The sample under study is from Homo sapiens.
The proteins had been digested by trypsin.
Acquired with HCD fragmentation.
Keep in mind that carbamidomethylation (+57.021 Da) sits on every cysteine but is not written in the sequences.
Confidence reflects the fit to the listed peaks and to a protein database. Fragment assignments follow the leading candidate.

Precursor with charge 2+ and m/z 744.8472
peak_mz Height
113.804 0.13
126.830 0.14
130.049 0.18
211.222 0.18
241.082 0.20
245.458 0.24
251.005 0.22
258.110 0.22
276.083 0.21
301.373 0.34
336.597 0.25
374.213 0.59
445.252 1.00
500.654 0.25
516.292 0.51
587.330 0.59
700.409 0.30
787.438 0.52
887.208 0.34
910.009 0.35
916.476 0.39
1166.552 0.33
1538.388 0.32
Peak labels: y3 at 374.21, y4 at 445.25, y5 at 516.29, y6 at 587.33, y7 at 700.41, y8 at 787.44, y9 at 916.48, int(EQ) at 258.11
Rank 1: Q[Deamidated]GEEQESLAAAAQR (more likely than not, 65%); alternatively QGEEQ[Deamidated]ESLAAAAQR (less likely, 30%)
The fragments leave the site open.
Protein match: Pleckstrin homology domain-containing family G member 6 (PLEKHG6, Q3KR16) | Residues: 356-369